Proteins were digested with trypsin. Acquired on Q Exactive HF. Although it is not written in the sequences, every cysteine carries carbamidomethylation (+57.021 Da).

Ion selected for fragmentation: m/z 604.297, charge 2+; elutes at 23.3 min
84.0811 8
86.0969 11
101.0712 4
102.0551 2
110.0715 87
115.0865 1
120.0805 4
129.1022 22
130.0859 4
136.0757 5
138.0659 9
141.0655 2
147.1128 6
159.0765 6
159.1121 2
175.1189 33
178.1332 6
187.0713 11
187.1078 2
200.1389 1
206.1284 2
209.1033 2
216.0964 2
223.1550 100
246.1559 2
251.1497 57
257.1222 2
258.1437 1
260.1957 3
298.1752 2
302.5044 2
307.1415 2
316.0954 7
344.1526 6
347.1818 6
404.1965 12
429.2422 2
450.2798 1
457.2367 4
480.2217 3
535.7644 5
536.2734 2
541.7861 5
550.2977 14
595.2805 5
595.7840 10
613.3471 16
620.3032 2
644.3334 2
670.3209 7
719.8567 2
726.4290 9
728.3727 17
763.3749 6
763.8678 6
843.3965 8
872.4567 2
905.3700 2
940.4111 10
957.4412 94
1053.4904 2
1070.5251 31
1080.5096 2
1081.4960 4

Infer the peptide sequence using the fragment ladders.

The precursor has m/z 604.297 and charge 2+, which gives a neutral mass of 1206.579 Da.

y ions: C-terminus first, starting mass water plus a proton (19.018):
y1 175.1189: +156.1011 = R
y3 450.2798: +275.1609 = a mass that would fit F + K
y4 613.3471: +163.0673 = Y
y5 728.3727: +115.0256 = D
y6 843.3965: +115.0238 = D
y7 957.4412: +114.0447 = N
y8 1070.5251: +113.0839 = L/I
The whole peptide (MH+) lies 137.06 above the last y ion, matching H

From a start of one proton (1.007), the b ions read from the N-terminal end:
b2 251.1497: +250.1424 = a mass that would fit H + L/I
b4 480.2217: +229.0720 = a mass that would fit D + N
b 905.3700: +425.1483 = an open gap
Going from the last b ion to the whole peptide (MH+ minus water): 284.21 = a mass that would fit K + R

The complement of y 450.2798 lies 147.06 from b 905.3700: F
The complement of y 175.1189 lies 128.11 from b 905.3700: K

The spectrum matches HINDDYFKR, whose calculated mass is 1206.578 Da. These steps cannot tell L from I.

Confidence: 99%
Fragment ions: immonium K-NH3 84.0811; immonium L/I 86.0969; immonium H 110.0715; immonium F 120.0805; immonium Y 136.0757; y1 175.1189; a2 223.1550; b2 251.1497; b3-H2O 347.1818; y3 450.2798; b4 480.2217; y8(2+) 535.7644; parent-NH3(2+) 595.7840; y4 613.3471; y5 728.3727; y6 843.3965; b7 905.3700; y7-NH3 940.4111; y7 957.4412; y8-NH3 1053.4904; y8 1070.5251